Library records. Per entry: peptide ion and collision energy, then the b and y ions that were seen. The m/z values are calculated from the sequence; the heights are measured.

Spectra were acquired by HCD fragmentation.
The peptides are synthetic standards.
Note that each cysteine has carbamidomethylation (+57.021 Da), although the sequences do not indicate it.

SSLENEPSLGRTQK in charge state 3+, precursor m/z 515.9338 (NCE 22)
175.071|21 = b2
288.155|4 = b3
417.198|6 = b4
443.759|19 = y8(2+)
508.280|6 = y9(2+)
565.302|54 = y10(2+)
589.342|1 = y5
629.823|94 = y11(2+)
660.284|2 = b6
686.365|100 = y12(2+)
729.881|12 = y13(2+)
886.510|4 = y8

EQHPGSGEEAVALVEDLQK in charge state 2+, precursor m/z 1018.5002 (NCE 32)
147.113|6 = y1
275.171|20 = y2
388.255|21 = y3
395.167|100 = b3
503.282|18 = y4
596.765|19 = b12(2+)
632.325|18 = y5
731.393|16 = y6
821.420|31 = y16(2+)
844.477|17 = y7
889.950|32 = y17(2+)
915.515|25 = y8
951.380|13 = b9
1022.417|15 = b10
1121.486|20 = b11
1192.523|25 = b12
1305.607|12 = b13
1400.727|14 = y13
1544.780|15 = y15
1641.833|57 = y16

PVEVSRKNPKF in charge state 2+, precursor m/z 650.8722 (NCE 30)
197.128|15 = b2
294.181|5 = y2
326.171|16 = b3
391.234|25 = y3
504.285|6 = b9(2+)
552.812|13 = y9(2+)
568.333|100 = b10(2+)
602.346|18 = y10(2+)
796.468|10 = b7
910.510|36 = b8
975.573|7 = y8
1104.616|16 = y9

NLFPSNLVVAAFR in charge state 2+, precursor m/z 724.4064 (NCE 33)
175.119|2 = y1
228.134|28 = b2
322.187|2 = y2
375.203|29 = b3
393.224|2 = y3
464.262|6 = y4
537.309|11 = y10(2+)
563.330|10 = y5
610.843|10 = y11(2+)
662.398|12 = y6
775.482|5 = y7
889.525|5 = y8
976.557|9 = y9
1055.588|2 = b10
1073.610|100 = y10
1220.679|13 = y11

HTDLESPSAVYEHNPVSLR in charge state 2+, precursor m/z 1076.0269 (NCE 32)
175.119|20 = y1
239.114|56 = b2
288.203|4 = y2
354.141|40 = b3
375.235|12 = y3
467.225|25 = b4
571.356|48 = y5
596.267|44 = b5
683.299|32 = b6
685.399|26 = y6
733.831|3 = b13(2+)
734.881|11 = y13(2+)
778.397|6 = y14(2+)
780.352|4 = b7
822.458|35 = y7
899.460|7 = y16(2+)
938.421|10 = b9
951.501|18 = y8
956.974|11 = y17(2+)
1007.497|14 = y18(2+)
1037.490|18 = b10
1114.564|42 = y9
1200.553|7 = b11
1213.632|19 = y10
1284.670|12 = y11
1329.596|6 = b12
1371.702|16 = y12
1466.655|4 = b13
1468.754|100 = y13
1555.786|63 = y14
1580.698|7 = b14
1684.829|29 = y15
1797.913|16 = y16
1912.940|15 = y17

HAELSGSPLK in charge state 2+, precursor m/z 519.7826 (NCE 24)
147.113|28 = y1
209.103|100 = b2
260.197|3 = y2
338.146|20 = b3
341.661|4 = b7(2+)
357.250|25 = y3
390.188|7 = b8(2+)
444.282|2 = y4
446.730|2 = b9(2+)
451.230|15 = b4
501.303|7 = y5
538.262|6 = b5
588.335|19 = y6
595.283|4 = b6
682.315|26 = b7
701.419|26 = y7
779.368|2 = b8
830.462|86 = y8
892.452|25 = b9
901.499|57 = y9

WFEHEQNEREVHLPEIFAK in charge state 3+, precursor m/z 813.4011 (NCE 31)
147.113|76 = y1
218.150|59 = y2
334.155|29 = b2
365.218|76 = y3
463.198|12 = b3
477.774|12 = y8(2+)
478.302|29 = y4
600.257|18 = b4
628.776|6 = b9(2+)
693.297|12 = b10(2+)
704.398|100 = y6
729.299|24 = b5
742.831|18 = b11(2+)
791.423|12 = y13(2+)
811.361|100 = b12(2+)
817.482|24 = y7
855.452|24 = y14(2+)
867.903|88 = b13(2+)
919.973|41 = y15(2+)
954.541|18 = y8
980.950|65 = b15(2+)
988.503|71 = y16(2+)
1037.493|35 = b16(2+)
1053.024|71 = y17(2+)
1111.027|18 = b17(2+)
1126.558|35 = y18(2+)

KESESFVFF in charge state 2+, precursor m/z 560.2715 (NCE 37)
166.086|100 = y1
258.145|14 = b2
313.155|88 = y2
345.177|8 = b3
474.219|9 = b4
561.251|15 = b5
708.320|51 = b6
807.388|47 = b7
954.457|6 = b8

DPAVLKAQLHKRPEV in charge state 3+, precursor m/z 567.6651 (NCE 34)
118.086|6 = y1
213.087|46 = b2
284.124|85 = b3
344.182|13 = y3
383.193|8 = b4
383.222|8 = y6(2+)
439.764|5 = y7(2+)
500.283|20 = y4
503.793|5 = y8(2+)
539.312|37 = y9(2+)
601.356|3 = b11(2+)
603.359|60 = y10(2+)
628.378|30 = y5
659.901|100 = y11(2+)
695.409|7 = b7
709.436|59 = y12(2+)
744.954|62 = y13(2+)
765.437|29 = y6
793.480|2 = y14(2+)
823.467|2 = b8
878.521|10 = y7
1006.579|8 = y8
1077.616|15 = y9
1205.711|4 = y10

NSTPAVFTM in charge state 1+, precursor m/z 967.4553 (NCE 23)
202.082|2 = b2
251.106|1 = y2
303.130|4 = b3
398.174|2 = y3
471.220|10 = b5
497.243|2 = y4
570.288|44 = b6
665.333|100 = y6
717.357|30 = b7
766.380|10 = y7
818.404|14 = b8
853.412|2 = y8

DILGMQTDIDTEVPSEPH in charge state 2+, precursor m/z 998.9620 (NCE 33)
156.077|20 = y1
229.118|27 = b2
253.130|82 = y2
342.202|6 = b3
382.172|5 = y3
399.224|22 = b4
469.204|5 = y4
530.264|5 = b5
566.257|100 = y5
658.323|1 = b6
665.325|13 = y6
759.371|3 = b7
794.368|2 = y7
874.398|4 = b8
895.416|6 = y8
1010.443|8 = y9
1123.527|4 = y10
1238.554|4 = y11
1339.601|7 = y12
1467.660|2 = y13
1655.722|2 = y15

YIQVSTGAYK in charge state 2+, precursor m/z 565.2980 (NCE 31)
147.113|13 = y1
277.155|50 = b2
310.176|26 = y2
381.213|9 = y3
405.213|21 = b3
539.282|25 = y5
626.314|98 = y6
725.383|81 = y7
853.441|100 = y8
966.525|11 = y9

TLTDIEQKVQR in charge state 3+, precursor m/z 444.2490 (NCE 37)
175.119|69 = y1
215.139|62 = b2
265.674|5 = y4(2+)
303.178|63 = y2
316.187|1 = b3
329.703|6 = y5(2+)
394.225|13 = y6(2+)
402.246|96 = y3
431.214|4 = b4
450.767|29 = y7(2+)
508.280|15 = y8(2+)
530.341|74 = y4
558.804|13 = y9(2+)
658.399|85 = y5
787.442|100 = y6
900.526|27 = y7
1015.553|12 = y8
1116.601|2 = y9